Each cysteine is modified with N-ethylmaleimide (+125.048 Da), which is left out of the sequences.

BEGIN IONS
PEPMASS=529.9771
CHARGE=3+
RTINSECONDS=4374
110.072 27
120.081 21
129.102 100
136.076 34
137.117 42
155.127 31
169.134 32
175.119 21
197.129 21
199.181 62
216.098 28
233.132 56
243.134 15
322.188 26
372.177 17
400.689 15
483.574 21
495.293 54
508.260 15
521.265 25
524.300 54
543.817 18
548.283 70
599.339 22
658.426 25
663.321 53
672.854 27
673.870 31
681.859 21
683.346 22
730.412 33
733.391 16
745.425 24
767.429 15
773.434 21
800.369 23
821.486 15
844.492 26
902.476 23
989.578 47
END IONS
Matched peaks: [(136.076, "Imm-Y"), (175.119, "y1"), (372.177, "int LEE"), (495.293, "y8^2+"), (524.300, "precursor-17^3+"), (599.339, "b5"), (658.426, "y5"), (673.870, "y11^2+"), (730.412, "y12^2+"), (767.429, "b7"), (821.486, "y6"), (989.578, "y8")]
Peptide: KLEEVPAYKEILR (firm, 99%)
Precursor error: +3.9 ppm | Explained intensity: 30% | Bonds covered: 6 of 12 | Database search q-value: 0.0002 | Source protein: GH11341p (Rpn5, Q9V3Z4) | Location: 342-354

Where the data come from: Organism: Drosophila melanogaster. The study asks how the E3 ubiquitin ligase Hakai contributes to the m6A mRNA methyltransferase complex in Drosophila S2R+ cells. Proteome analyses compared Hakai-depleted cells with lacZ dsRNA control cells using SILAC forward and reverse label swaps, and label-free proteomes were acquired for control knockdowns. Experimental condition: strain: S2R+; material: cells; silac mix: Hakai knockdown (heavy) vs lacZ control knockdown (light), forward. Cleaved with trypsin. Instrument: Q Exactive Plus; fragmentation: HCD.